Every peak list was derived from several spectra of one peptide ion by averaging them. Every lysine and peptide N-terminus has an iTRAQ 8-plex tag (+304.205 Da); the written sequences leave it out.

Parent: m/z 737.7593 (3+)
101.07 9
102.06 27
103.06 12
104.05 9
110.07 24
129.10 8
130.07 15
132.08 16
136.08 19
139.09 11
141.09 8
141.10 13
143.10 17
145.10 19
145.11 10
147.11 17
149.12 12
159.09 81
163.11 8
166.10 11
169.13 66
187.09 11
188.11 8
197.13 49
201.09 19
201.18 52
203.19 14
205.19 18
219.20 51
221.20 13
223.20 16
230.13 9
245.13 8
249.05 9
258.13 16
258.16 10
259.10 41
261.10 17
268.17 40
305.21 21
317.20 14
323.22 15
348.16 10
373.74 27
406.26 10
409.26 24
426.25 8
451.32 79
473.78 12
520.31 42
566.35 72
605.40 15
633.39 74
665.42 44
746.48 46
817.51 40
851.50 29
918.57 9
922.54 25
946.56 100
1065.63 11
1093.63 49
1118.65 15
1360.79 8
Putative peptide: TNILAEFPVAWVDK
Estimated confidence: 99%
PTMs: only the fixed ones
Molecular formula: C90[13C]14H163N23[15N]2O27
Monoisotopic mass: 2210.2561 Da
Matched intensity: 63%
Cleavages seen: 12 of 13
Organism: Escherichia coli
Residues whose order the peaks leave open: P8-V9
Fragment annotation:
* 102.06 = immonium E
* 159.09 = immonium W
* 169.13 = PV-CO internal
* 197.13 = PV internal
* 201.09 = AE internal
* 230.13 = AW-CO internal
* 245.13 = FP internal
* 258.13 = AW internal
* 268.17 = PVA internal
* 305.21 = cleaved tag
* 348.16 = AEF internal
* 406.26 = b1
* 426.25 = y4²⁺
* 451.32 = y1
* 520.31 = b2
* 566.35 = y2
* 605.40 = a3
* 633.39 = b3
* 665.42 = y3
* 746.48 = b4
* 817.51 = b5
* 851.50 = y4
* 918.57 = a6
* 922.54 = y5
* 946.56 = b6
* 1065.63 = a7
* 1093.63 = b7
* 1118.65 = y7
* 1360.79 = b10

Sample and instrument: The analysed material came from Escherichia coli. Fragmentation: HCD.